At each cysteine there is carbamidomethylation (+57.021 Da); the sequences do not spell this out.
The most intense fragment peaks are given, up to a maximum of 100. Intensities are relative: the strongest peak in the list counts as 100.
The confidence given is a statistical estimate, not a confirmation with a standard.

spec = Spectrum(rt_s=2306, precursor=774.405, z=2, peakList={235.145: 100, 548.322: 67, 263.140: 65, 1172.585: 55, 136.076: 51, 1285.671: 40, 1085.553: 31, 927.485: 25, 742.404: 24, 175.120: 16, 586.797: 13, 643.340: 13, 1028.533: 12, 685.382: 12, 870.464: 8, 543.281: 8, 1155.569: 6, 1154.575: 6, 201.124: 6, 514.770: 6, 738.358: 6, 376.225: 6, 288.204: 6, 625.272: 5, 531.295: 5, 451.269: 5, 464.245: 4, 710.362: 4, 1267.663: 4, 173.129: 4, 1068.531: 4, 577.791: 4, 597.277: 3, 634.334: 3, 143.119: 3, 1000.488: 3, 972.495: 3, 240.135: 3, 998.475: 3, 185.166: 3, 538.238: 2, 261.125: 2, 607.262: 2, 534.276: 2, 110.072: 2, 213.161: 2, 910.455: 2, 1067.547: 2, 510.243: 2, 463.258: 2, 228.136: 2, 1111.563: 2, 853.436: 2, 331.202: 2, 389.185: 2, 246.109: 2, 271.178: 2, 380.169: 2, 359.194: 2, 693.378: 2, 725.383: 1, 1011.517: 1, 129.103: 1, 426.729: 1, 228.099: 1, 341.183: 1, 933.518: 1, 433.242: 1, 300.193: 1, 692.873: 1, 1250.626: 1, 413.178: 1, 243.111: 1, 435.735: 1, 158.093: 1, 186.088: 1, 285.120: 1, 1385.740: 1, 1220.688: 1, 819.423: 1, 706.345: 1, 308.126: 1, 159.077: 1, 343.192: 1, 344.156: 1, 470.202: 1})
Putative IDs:
* YVLSGTGQGHPYIR [99%]
Mods: none; Formula: C70H106N20O20; Theoretical neutral mass: 1546.7892 Da; Protein: Xin actin-binding repeat-containing protein 1 (XIRP1, Q702N8); Measured neutral mass: 1546.795 Da; Order taken from the database: none
Assignments: Imm-H 110.072, Imm-Y 136.076, y1-NH3 158.093, internal GT 159.077, internal LS-CO 173.129, y1 175.120, internal VL-CO 185.166, internal GQ 186.088, internal LS 201.124, internal VL 213.161, internal SGT-H2O 228.099, a2 235.145, internal GQG 243.111, internal SGT 246.109, internal PY 261.125, b2 263.140, y2-NH3 271.178, y2 288.204, internal VLS 300.193, internal GTGQ 344.156, internal LSGT 359.194, b3 376.225, internal GQGH 380.169, y7^2+ 435.735, y3 451.269, b4 463.258, y8^2+ 464.245, y9^2+ 514.770, y4-NH3 531.295, y10-H2O^2+ 534.276, y10^2+ 543.281, y4 548.322, y11-H2O^2+ 577.791, y11^2+ 586.797, y12-H2O^2+ 634.334, y12^2+ 643.340, y5 685.382, y13^2+ 692.873, y13^2+ 13C 693.378, y6-NH3 725.383, y6 742.404, y7-NH3 853.436, y7 870.464, y8-NH3 910.455, y8 927.485, a10 972.495, b10 1000.488, y9 1028.533, y10-H2O 1067.547, y10-NH3 1068.531, y10 1085.553, y11-H2O 1154.575, y11-NH3 1155.569, y11 1172.585, y12-H2O 1267.663, y12 1285.671

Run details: Sample species: Homo sapiens. Conditions of this sample: clinical group: histologically normal; time: adult; material: heart; extract: basic reversed-phase peptide fractionation; method: basic reversed-phase fractionation, LTQ Orbitrap Velos; fraction: 22. Proteins were proteolysed with trypsin. Fragmentation | HCD.